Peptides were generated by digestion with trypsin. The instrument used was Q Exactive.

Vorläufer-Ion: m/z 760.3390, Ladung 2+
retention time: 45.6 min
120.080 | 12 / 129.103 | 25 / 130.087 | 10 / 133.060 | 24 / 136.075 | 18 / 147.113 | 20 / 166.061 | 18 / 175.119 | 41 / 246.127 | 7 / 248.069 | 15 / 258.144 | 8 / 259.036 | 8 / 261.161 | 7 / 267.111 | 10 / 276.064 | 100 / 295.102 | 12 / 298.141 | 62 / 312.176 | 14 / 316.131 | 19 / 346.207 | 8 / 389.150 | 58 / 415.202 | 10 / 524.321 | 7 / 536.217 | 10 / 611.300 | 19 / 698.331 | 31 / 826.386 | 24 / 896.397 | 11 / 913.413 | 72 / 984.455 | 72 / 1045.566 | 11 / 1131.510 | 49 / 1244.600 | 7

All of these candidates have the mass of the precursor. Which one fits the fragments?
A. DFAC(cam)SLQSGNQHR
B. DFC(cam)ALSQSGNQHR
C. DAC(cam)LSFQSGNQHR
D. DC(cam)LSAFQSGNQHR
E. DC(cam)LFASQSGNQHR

The answer is E.

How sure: confident, 99%
Peak annotations: 120.080 F immonium, 175.119 y1, 248.069 a2, 261.161 internal-LF, 276.064 b2, 312.176 y2, 389.150 b3, 536.217 b4, 611.300 y5, 698.331 y6, 826.386 y7, 896.397 y8-NH3, 913.413 y8, 984.455 y9, 1131.510 y10, 1244.600 y11